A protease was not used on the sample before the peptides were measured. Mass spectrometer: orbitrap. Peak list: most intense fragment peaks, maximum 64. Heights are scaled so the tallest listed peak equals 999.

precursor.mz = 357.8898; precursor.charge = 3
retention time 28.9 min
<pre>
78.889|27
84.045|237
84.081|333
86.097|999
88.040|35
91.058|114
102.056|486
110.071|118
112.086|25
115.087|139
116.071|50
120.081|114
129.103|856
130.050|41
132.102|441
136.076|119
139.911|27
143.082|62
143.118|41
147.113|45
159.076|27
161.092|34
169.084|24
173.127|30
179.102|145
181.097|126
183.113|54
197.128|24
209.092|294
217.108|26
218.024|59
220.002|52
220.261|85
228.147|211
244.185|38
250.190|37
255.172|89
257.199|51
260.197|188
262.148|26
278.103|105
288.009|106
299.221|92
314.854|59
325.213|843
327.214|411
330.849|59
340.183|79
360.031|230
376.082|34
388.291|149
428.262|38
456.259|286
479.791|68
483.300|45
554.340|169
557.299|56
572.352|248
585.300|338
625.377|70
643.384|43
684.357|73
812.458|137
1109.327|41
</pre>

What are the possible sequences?
- RAVEEVKKL | 0.99

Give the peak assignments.
* 132.102 = y(1)
* 260.197 = y(2)
* 388.291 = y(3)
* 244.185 = y(4)^2
* 228.147 = b(2)
* 327.214 = b(3)
* 456.259 = b(4)
* 585.300 = b(5)
* 684.357 = b(6)
* 812.458 = b(7)
* 299.221 = a(3)
* 428.262 = a(4)
* 84.045 = immonium E-18
* 84.081 = immonium K-17
* 86.097 = immonium L/I
* 102.056 = immonium E
* 112.086 = immonium R-17